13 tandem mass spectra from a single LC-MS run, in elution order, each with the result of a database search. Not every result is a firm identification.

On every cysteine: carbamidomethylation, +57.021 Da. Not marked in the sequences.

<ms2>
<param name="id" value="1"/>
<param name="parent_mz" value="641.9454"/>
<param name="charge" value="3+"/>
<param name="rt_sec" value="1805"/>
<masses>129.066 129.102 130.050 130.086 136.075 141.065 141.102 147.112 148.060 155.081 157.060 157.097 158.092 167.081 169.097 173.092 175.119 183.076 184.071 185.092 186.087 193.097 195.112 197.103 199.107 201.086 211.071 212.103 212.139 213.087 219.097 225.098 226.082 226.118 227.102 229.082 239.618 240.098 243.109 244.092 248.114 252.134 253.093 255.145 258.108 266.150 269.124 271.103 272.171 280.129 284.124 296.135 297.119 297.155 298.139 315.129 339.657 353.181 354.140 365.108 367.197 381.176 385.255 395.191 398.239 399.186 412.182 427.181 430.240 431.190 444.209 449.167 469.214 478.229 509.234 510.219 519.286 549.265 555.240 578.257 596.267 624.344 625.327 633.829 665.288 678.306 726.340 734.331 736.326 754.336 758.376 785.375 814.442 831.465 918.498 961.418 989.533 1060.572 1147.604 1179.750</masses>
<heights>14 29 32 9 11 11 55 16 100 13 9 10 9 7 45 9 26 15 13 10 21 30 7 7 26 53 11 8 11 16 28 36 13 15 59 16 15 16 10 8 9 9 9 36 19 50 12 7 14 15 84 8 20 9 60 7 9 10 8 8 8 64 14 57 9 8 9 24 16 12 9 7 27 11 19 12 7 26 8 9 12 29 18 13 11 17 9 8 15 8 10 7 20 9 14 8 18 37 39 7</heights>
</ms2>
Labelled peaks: 148.060 -> y_1 +E; 219.097 -> y_2 +A; 169.097 -> b_2 +[Delta:H(2)C(2)]-AA; 284.124 -> b_3 +D; 381.176 -> b_4 +P; 478.229 -> b_5 +P; 549.265 -> b_6 +A; 678.306 -> b_7 +E; 130.050 -> y_1-H2O; 201.086 -> y_2-H2O; 258.108 -> y_3-H2O; 315.129 -> y_4-H2O; 141.102 -> a_2; 353.181 -> a_4; 186.087 -> int. GGA; 243.109 -> int. QGG; 266.150 -> int. PPA; 280.129 -> int. PAE-H2O; 298.139 -> int. PAE; 395.191 -> int. PPAE; 412.182 -> int. PAEN; 427.181 -> int. PEAE; 509.234 -> int. PPAEN; 555.240 -> int. PEAEQ; 596.267 -> int. PPAENS
Call: [Delta:H(2)C(2)]-AADPPAENSSAPEAEQGGAE (possible, 40%)

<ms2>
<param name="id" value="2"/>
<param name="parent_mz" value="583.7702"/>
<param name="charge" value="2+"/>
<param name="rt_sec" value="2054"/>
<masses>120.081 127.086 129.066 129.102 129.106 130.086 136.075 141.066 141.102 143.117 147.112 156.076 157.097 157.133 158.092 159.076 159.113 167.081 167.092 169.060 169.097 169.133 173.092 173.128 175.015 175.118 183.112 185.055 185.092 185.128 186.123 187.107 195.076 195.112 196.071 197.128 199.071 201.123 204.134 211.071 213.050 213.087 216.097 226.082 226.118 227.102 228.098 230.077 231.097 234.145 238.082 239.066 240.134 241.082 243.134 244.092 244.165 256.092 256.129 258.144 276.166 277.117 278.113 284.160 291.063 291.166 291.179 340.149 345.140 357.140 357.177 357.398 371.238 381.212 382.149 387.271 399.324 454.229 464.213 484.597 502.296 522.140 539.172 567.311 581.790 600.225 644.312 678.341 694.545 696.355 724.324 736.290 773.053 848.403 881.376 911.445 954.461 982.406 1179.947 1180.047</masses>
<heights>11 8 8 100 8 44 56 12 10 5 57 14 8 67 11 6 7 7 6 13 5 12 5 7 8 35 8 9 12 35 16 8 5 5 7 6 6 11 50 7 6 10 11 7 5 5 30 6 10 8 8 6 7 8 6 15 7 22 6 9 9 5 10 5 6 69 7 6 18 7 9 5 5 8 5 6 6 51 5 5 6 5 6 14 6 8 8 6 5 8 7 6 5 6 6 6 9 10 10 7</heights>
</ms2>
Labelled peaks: 147.112 -> y_1 +K; 204.134 -> y_2 +G; 291.166 -> y_3 +S; 454.229 -> y_4 +Y; 567.311 -> y_5 +I; 284.160 -> y_5++; 696.355 -> y_6 +E; 911.445 -> y_8 +TN; 256.092 -> b_2 +[Delta:H(2)C(2)]-DN; 357.140 -> b_3 +T; 600.225 -> b_5 +NE; 129.102 -> y_1-H2O; 130.086 -> y_1-NH3; 186.123 -> y_2-H2O; 187.107 -> y_2-NH3; 678.341 -> y_6-H2O; 238.082 -> b_2-H2O; 239.066 -> b_2-NH3; 228.098 -> a_2; 345.140 -> int. TNE; 357.177 -> int. NEI; 136.075 -> immonium Y
Call: [Delta:H(2)C(2)]-DNTNEIYSGK (probable, 85%)

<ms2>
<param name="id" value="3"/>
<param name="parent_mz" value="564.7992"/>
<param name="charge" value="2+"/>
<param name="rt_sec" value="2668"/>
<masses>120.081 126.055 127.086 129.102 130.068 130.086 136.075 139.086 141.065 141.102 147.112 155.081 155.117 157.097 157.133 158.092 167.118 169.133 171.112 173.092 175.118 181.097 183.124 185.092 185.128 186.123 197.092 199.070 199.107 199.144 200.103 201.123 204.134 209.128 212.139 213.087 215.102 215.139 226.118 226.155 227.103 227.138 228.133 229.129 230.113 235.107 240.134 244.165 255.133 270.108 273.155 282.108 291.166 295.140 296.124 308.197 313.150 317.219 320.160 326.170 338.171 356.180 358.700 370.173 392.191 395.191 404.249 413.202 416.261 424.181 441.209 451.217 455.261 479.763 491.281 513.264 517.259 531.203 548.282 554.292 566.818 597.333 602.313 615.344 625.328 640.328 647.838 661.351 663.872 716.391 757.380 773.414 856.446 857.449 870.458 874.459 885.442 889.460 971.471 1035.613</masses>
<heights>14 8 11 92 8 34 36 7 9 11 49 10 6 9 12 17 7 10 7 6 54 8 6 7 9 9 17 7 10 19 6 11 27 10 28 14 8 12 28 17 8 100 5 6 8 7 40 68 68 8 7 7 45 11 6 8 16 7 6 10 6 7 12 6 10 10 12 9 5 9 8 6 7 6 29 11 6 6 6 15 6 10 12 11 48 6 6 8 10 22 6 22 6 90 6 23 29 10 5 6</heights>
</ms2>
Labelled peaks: 147.112 -> y_1 +K; 204.134 -> y_2 +G; 291.166 -> y_3 +S; 404.249 -> y_4 +L; 491.281 -> y_5 +S; 716.391 -> y_7 +PQ; 358.700 -> y_7++; 773.414 -> y_8 +G; 874.459 -> y_9 +T; 255.133 -> b_2 +[Delta:H(2)C(2)]-LD; 356.180 -> b_3 +T; 413.202 -> b_4 +G; 129.102 -> y_1-H2O; 130.086 -> y_1-NH3; 186.123 -> y_2-H2O; 273.155 -> y_3-H2O; 602.313 -> y_6-NH3; 856.446 -> y_9-H2O; 971.471 -> y_10-H2O; 338.171 -> b_3-H2O; 395.191 -> b_4-H2O; 227.138 -> a_2; 295.140 -> int. PQS-H2O; 313.150 -> int. PQS; 370.173 -> int. GPQS; 513.264 -> int. PQSLS
Call: [Delta:H(2)C(2)]-LDTGPQSLSGK (probable, 85%)

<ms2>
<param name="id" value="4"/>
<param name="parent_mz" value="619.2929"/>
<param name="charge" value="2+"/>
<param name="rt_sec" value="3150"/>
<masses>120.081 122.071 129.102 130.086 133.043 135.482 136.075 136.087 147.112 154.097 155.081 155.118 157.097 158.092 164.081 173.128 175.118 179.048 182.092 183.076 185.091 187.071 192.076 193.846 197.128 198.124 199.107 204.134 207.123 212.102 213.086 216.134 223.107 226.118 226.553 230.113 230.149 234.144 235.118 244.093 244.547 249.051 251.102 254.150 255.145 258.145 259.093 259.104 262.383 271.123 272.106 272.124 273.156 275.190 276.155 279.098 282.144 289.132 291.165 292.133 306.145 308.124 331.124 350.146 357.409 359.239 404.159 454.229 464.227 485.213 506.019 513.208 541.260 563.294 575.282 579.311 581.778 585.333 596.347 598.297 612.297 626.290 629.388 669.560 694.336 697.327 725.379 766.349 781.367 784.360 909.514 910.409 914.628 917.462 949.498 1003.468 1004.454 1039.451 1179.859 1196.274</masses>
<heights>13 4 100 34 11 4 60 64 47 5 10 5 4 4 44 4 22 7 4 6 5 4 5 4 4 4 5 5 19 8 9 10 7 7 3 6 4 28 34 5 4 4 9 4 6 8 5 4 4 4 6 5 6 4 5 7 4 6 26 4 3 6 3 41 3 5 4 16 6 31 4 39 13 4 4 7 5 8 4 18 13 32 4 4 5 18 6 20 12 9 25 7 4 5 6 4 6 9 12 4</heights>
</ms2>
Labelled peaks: 147.112 -> y_1 +K; 234.144 -> y_2 +S; 291.165 -> y_3 +G; 454.229 -> y_4 +Y; 541.260 -> y_5 +S; 612.297 -> y_6 +A; 725.379 -> y_7 +I; 1003.468 -> y_9 +DY; 164.081 -> b_1 +[Delta:H(2)C(2)]-H; 235.118 -> b_2 +A; 350.146 -> b_3 +D; 513.208 -> b_4 +Y; 626.290 -> b_5 +I; 697.327 -> b_6 +A; 784.360 -> b_7 +S; 129.102 -> y_1-H2O; 130.086 -> y_1-NH3; 216.134 -> y_2-H2O; 273.156 -> y_3-H2O; 766.349 -> b_7-H2O; 136.087 -> a_1; 207.123 -> a_2; 485.213 -> a_4; 598.297 -> a_5; 187.071 -> int. AD; 223.107 -> int. SY-CO; 251.102 -> int. SY; 279.098 -> int. DY; 308.124 -> int. SYG; 136.075 -> immonium Y
Call: [Delta:H(2)C(2)]-HADYIASYGSK (probable, 90%)

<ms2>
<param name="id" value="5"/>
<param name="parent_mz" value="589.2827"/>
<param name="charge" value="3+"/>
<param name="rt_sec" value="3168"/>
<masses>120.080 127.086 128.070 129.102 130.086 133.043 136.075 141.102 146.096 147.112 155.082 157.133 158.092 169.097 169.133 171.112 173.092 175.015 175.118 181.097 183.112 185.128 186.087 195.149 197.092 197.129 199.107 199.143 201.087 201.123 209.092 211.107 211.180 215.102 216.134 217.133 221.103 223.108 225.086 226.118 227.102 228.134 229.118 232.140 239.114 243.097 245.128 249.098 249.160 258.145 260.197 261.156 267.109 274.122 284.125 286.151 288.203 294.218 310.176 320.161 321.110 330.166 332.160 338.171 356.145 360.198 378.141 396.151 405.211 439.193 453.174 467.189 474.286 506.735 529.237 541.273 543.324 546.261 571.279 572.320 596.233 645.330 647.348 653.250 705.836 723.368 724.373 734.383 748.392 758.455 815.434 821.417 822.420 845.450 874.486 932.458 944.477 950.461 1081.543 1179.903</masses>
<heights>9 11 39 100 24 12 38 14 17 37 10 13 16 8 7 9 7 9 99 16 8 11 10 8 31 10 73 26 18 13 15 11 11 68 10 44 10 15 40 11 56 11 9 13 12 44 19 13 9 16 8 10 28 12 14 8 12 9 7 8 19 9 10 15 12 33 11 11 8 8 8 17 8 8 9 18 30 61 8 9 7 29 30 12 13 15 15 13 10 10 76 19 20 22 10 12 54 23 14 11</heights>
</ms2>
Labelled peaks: 175.118 -> y_1 +R; 360.198 -> y_3 +GQ; 546.261 -> y_5 +GE; 645.330 -> y_6 +V; 815.434 -> y_8 +GL; 944.477 -> y_9 +E; 1081.543 -> y_10 +H; 541.273 -> y_10++; 705.836 -> y_13++ +AEE; 243.097 -> b_2 +[Delta:H(2)C(2)]-ES; 158.092 -> y_1-NH3; 286.151 -> y_2-NH3; 529.237 -> y_5-NH3; 225.086 -> b_2-H2O; 338.171 -> b_3-H2O; 128.070 -> a_1; 215.102 -> a_2; 378.141 -> int. EEH-H2O; 396.151 -> int. EEH; 453.174 -> int. EHEG; 467.189 -> int. AEEH
Call: [Delta:H(2)C(2)]-ESLAEEHEGLVGEGQR (probable, 90%)

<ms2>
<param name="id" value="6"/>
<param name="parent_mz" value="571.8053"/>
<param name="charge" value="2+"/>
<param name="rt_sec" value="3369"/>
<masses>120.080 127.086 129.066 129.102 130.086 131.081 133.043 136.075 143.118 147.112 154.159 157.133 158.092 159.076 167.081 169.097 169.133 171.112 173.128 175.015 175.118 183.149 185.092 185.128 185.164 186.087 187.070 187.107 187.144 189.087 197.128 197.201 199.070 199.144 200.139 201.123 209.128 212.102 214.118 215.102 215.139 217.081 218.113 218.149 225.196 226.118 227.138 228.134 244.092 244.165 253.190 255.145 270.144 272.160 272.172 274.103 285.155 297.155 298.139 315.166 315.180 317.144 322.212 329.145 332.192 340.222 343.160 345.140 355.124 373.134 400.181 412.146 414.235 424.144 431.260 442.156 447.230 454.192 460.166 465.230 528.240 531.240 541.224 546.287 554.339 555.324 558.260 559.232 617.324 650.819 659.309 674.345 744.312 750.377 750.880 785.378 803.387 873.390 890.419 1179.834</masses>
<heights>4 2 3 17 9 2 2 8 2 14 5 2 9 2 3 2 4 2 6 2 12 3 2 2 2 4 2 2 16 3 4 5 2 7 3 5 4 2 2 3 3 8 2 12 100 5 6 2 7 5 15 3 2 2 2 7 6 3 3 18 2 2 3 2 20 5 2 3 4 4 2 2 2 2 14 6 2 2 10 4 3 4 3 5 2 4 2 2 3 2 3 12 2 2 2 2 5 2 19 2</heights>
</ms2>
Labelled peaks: 147.112 -> y_1 +K; 218.149 -> y_2 +A; 332.192 -> y_3 +N; 431.260 -> y_4 +V; 546.287 -> y_5 +D; 617.324 -> y_6 +A; 674.345 -> y_7 +G; 803.387 -> y_8 +E; 890.419 -> y_9 +S; 253.190 -> b_2 +[Delta:H(2)C(2)]-LL; 340.222 -> b_3 +S; 129.102 -> y_1-H2O; 130.086 -> y_1-NH3; 200.139 -> y_2-H2O; 201.123 -> y_2-NH3; 315.166 -> y_3-NH3; 414.235 -> y_4-NH3; 785.378 -> y_8-H2O; 873.390 -> y_9-NH3; 322.212 -> b_3-H2O; 225.196 -> a_2; 129.066 -> int. GA; 158.092 -> int. NA-CO; 159.076 -> int. EG-CO; 186.087 -> int. NA; 187.070 -> int. EG; 187.107 -> int. DV-CO; 189.087 -> int. SE-CO; 199.070 -> int. SE-H2O; 214.118 -> int. VN; 215.102 -> int. DV; 217.081 -> int. SE; 244.092 -> int. GAD; 274.103 -> int. SEG; 285.155 -> int. VNA; 329.145 -> int. DVN; 343.160 -> int. GADV; 345.140 -> int. SEGA; 373.134 -> int. EGAD; 400.181 -> int. ADVN
Call: [Delta:H(2)C(2)]-LLSEGADVNAK (probable, 85%)

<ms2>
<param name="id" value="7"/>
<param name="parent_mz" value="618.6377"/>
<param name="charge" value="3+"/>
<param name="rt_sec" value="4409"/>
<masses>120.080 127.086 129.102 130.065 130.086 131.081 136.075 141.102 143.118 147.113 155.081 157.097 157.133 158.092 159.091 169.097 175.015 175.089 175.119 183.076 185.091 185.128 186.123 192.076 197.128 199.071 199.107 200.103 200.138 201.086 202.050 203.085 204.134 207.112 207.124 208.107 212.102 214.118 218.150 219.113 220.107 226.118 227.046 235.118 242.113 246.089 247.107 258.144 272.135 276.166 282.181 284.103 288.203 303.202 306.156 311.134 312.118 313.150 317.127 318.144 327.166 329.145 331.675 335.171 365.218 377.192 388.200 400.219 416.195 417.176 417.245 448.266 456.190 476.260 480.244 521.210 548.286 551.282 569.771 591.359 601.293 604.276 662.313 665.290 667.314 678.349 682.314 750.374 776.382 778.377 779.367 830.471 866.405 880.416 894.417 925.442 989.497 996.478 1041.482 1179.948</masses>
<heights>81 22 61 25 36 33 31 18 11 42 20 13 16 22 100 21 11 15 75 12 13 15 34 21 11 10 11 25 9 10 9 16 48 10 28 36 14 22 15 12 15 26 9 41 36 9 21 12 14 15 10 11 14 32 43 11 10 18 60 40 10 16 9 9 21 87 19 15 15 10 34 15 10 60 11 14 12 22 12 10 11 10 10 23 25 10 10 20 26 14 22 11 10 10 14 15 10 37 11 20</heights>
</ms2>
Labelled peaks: 147.113 -> y_1 +K; 218.150 -> y_2 +A; 365.218 -> y_3 +F; 480.244 -> y_4 +D; 551.282 -> y_5 +A; 750.374 -> y_7 +AQ; 235.118 -> b_2 +[Delta:H(2)C(2)]-AH; 306.156 -> b_3 +A; 377.192 -> b_4 +A; 476.260 -> b_5 +V; 331.675 -> b_6++ +W; 776.382 -> b_7 +N; 129.102 -> y_1-H2O; 130.086 -> y_1-NH3; 200.138 -> y_2-H2O; 662.313 -> y_6-NH3; 207.124 -> a_2; 448.266 -> a_5; 311.134 -> int. AQE-H2O; 329.145 -> int. AQE; 120.080 -> immonium F; 159.091 -> immonium W
Call: [Delta:H(2)C(2)]-AHAAVWNAQEAQADFAK (probable, 90%)

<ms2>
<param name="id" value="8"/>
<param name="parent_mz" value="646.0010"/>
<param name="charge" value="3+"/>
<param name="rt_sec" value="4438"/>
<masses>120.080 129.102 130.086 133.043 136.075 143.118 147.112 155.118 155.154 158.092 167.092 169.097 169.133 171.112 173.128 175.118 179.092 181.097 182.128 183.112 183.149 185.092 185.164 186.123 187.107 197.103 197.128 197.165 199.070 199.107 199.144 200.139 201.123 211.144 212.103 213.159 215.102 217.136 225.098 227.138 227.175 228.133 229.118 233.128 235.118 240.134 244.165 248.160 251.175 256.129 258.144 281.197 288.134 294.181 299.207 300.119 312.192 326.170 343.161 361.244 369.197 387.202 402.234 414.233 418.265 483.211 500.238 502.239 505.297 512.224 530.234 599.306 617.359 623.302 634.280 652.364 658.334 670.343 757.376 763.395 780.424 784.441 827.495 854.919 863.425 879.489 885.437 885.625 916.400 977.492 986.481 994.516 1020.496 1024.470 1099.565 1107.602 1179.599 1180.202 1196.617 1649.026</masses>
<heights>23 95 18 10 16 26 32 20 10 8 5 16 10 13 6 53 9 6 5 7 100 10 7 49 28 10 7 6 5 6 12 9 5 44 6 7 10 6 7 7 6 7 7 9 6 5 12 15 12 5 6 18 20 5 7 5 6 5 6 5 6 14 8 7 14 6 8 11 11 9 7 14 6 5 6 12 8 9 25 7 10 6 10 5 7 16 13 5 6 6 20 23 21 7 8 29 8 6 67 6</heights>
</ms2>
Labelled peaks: 175.118 -> y_1 +R; 369.197 -> y_3 +GH; 500.238 -> y_4 +M; 599.306 -> y_5 +V; 670.343 -> y_6 +A; 757.376 -> y_7 +S; 885.437 -> y_8 +Q; 986.481 -> y_9 +T; 1099.565 -> y_10 +L; 1196.617 -> y_11 +P; 863.425 -> y_16++; 211.144 -> b_2 +[Delta:H(2)C(2)]-LA; 312.192 -> b_3 +T; 158.092 -> y_1-NH3; 483.211 -> y_4-NH3; 658.334 -> y_12-H2O++; 854.919 -> y_16-NH3++; 294.181 -> b_3-H2O; 183.149 -> a_2; 240.134 -> int. SAV-H2O; 258.144 -> int. SAV; 120.080 -> immonium F
Call: [Delta:H(2)C(2)]-LATGFSHPLTQSAVMGHR (probable, 90%)

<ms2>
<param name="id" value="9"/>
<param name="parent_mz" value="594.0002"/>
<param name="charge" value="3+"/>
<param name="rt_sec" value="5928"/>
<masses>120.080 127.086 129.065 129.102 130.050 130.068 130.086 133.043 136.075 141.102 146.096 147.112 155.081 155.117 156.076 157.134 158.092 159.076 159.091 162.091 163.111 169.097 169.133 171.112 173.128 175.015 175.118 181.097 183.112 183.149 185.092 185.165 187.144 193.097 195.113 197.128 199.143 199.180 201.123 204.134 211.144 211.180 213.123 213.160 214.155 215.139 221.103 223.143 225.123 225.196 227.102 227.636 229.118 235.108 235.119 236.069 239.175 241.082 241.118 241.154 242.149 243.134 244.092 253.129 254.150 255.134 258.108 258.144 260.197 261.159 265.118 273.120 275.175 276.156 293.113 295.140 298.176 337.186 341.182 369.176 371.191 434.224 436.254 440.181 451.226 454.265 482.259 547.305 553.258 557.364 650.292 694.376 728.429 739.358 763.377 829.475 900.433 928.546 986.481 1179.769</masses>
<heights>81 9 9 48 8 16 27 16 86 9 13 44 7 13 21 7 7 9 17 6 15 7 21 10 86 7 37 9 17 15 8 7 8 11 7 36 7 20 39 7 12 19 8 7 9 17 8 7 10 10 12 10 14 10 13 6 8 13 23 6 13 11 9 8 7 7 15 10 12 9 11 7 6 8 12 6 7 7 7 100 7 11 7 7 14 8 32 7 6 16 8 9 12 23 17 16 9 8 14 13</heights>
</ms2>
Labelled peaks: 147.112 -> y_1 +K; 260.197 -> y_2 +I; 557.364 -> y_5 +PTV; 728.429 -> y_7 +GN; 829.475 -> y_8 +T; 928.546 -> y_9 +V; 241.118 -> b_2 +[Delta:H(2)C(2)]-VD; 369.176 -> b_3 +Q; 482.259 -> b_4 +I; 739.358 -> b_6 +QE; 129.102 -> y_1-H2O; 130.086 -> y_1-NH3; 213.123 -> a_2; 341.182 -> a_3; 454.265 -> a_4; 258.144 -> int. VTG; 273.120 -> int. TGN; 298.176 -> int. PTV; 371.191 -> int. IQE
Call: [Delta:H(2)C(2)]-VDQIQEIVTGNPTVIK (probable, 90%)

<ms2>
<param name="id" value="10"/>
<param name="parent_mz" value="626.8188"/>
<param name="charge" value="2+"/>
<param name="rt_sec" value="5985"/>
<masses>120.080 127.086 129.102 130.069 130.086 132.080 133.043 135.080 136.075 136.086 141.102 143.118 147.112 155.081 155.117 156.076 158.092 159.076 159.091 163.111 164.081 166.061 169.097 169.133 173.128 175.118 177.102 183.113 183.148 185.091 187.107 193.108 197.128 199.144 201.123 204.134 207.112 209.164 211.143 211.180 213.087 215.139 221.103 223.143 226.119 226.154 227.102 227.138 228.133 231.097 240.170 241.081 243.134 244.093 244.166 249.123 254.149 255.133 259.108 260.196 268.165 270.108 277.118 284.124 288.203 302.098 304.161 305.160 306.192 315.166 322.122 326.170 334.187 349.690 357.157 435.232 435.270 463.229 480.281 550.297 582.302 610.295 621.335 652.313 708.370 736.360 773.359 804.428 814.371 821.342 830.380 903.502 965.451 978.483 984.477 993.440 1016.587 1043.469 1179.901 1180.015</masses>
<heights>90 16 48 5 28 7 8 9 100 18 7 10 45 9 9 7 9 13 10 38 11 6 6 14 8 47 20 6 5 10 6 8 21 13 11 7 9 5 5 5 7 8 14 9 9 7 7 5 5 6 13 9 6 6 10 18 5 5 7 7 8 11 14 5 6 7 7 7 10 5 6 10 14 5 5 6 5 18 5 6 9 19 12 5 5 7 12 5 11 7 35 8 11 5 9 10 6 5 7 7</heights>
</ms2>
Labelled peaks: 147.112 -> y_1 +K; 260.196 -> y_2 +I; 480.281 -> y_4 +GY; 164.081 -> b_1 +[Delta:H(2)C(2)]-H; 221.103 -> b_2 +G; 334.187 -> b_3 +L; 463.229 -> b_4 +E; 610.295 -> b_5 +F; 773.359 -> b_6 +Y; 830.380 -> b_7 +G; 993.440 -> b_8 +Y; 129.102 -> y_1-H2O; 130.086 -> y_1-NH3; 136.086 -> a_1; 193.108 -> a_2; 306.192 -> a_3; 435.232 -> a_4; 582.302 -> a_5; 965.451 -> a_8; 120.080 -> immonium F; 136.075 -> immonium Y
Call: [Delta:H(2)C(2)]-HGLEFYGYIK (likely, 80%)

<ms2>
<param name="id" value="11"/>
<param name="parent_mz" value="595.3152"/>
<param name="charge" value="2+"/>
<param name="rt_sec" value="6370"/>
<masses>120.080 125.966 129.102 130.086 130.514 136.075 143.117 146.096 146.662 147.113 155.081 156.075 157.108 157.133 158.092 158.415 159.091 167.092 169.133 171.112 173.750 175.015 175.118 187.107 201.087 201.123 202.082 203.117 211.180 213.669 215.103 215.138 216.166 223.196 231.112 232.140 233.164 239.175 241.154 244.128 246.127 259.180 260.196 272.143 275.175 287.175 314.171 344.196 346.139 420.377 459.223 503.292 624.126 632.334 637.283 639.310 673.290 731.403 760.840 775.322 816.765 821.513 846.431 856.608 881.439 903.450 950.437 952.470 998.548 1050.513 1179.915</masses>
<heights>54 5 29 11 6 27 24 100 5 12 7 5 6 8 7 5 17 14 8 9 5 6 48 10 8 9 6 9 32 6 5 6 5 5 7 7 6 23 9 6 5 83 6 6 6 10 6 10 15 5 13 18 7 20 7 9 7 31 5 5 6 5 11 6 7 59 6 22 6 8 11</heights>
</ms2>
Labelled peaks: 175.118 -> y_1 +R; 232.140 -> y_2 +G; 503.292 -> y_5 +ASL; 632.334 -> y_6 +E; 731.403 -> y_7 +V; 846.431 -> y_8 +D; 903.450 -> y_9 +G; 1050.513 -> y_10 +F; 287.175 -> b_2 +[Delta:H(2)C(2)]-LF; 344.196 -> b_3 +G; 459.223 -> b_4 +D; 157.108 -> y_1-H2O; 158.092 -> y_1-NH3; 259.180 -> a_2; 120.080 -> immonium F
Call: [Delta:H(2)C(2)]-LFGDVEASLGR (probable, 85%)

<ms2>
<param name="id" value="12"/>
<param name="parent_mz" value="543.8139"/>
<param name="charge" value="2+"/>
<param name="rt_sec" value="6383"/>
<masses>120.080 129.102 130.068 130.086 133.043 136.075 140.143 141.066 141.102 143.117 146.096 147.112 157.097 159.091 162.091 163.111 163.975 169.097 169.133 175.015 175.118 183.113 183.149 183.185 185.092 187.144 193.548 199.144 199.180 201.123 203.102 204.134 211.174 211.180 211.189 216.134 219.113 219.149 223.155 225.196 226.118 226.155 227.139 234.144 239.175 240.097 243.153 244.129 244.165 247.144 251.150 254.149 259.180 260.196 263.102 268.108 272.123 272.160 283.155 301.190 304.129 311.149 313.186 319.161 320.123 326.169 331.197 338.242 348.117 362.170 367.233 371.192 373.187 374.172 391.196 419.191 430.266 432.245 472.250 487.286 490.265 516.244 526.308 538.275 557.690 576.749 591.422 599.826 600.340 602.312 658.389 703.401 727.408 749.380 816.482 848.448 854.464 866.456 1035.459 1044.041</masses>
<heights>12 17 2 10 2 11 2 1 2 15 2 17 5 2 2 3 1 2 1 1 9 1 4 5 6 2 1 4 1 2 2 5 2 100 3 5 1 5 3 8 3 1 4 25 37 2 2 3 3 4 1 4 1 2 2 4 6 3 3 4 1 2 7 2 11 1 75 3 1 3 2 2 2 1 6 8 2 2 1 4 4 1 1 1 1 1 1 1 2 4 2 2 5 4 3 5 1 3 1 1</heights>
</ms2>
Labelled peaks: 147.112 -> y_1 +K; 234.144 -> y_2 +S; 331.197 -> y_3 +P; 430.266 -> y_4 +V; 487.286 -> y_5 +G; 602.312 -> y_6 +D; 749.380 -> y_7 +F; 848.448 -> y_8 +V; 239.175 -> b_2 +[Delta:H(2)C(2)]-VI; 338.242 -> b_3 +V; 600.340 -> b_5 +FD; 129.102 -> y_1-H2O; 130.086 -> y_1-NH3; 216.134 -> y_2-H2O; 313.186 -> y_3-H2O; 211.180 -> a_2; 157.097 -> int. GV; 185.092 -> int. PS; 219.149 -> int. VF-CO; 247.144 -> int. VF; 254.149 -> int. GVP; 263.102 -> int. FD; 272.123 -> int. DGV; 320.123 -> int. FDG; 362.170 -> int. VFD; 419.191 -> int. VFDG; 120.080 -> immonium F
Call: [Delta:H(2)C(2)]-VIVFDGVPSK (probable, 85%)

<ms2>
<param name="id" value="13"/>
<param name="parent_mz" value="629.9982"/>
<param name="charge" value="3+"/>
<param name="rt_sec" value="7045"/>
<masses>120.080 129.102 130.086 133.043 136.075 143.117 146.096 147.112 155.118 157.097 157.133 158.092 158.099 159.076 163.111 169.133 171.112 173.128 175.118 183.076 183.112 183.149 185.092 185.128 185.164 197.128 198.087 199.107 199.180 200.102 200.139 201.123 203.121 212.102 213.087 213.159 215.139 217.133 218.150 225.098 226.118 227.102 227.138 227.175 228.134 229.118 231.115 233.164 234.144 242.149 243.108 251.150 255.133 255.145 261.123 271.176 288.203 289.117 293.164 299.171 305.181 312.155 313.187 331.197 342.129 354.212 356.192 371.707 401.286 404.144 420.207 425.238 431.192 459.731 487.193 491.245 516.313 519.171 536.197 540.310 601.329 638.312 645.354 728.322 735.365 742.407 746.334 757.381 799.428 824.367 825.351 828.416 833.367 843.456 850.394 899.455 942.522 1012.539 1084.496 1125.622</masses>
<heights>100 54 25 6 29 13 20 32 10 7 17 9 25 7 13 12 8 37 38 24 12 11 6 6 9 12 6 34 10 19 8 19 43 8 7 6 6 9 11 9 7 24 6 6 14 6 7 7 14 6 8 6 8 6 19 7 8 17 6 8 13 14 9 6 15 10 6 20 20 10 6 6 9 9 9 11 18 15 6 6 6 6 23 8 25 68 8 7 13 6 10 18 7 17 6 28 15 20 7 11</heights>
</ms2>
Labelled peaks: 175.118 -> y_1 +R; 288.203 -> y_2 +L; 401.286 -> y_3 +I; 516.313 -> y_4 +D; 645.354 -> y_5 +E; 742.407 -> y_6 +P; 371.707 -> y_6++; 843.456 -> y_7 +T; 942.522 -> y_8 +V; 289.117 -> b_2 +[Delta:H(2)C(2)]-FD; 404.144 -> b_3 +D; 519.171 -> b_4 +D; 746.334 -> b_6 +KV; 833.367 -> b_7 +S; 158.092 -> y_1-NH3; 271.176 -> y_2-NH3; 1125.622 -> y_10-NH3; 728.322 -> b_6-H2O; 146.096 -> a_1; 261.123 -> a_2; 342.129 -> int. PED; 120.080 -> immonium F
Call: [Delta:H(2)C(2)]-FDDDKVSIVTPEDILR (probable, 90%)

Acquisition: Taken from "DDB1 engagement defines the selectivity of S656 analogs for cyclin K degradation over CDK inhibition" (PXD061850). The origin of the sample is Homo sapiens. The study characterises S656, a molecular glue degrader that drives CRL4-dependent degradation of cyclin K, found in a phenotypic screen of primary acute myeloid leukemia specimens. Whole-proteome mass spectrometry compared OCI-AML5 cells treated for 5 hours with 8 µM S656 or DMSO vehicle in biological triplicate. OCI-AML5 cells treated with DMSO or 8 µM S656 for 5 h, lysed in Triton X-100 buffer, trypsin digested; Q Exactive HF with FAIMS stepping six compensation voltages, m/z 540-661 window; PEAKS X Pro and DEP analysis. Sample conditions: strain: OCI-AML5; material: cells. The proteins underwent trypsin digestion. Recorded with HCD fragmentation (instrument: Q Exactive HF).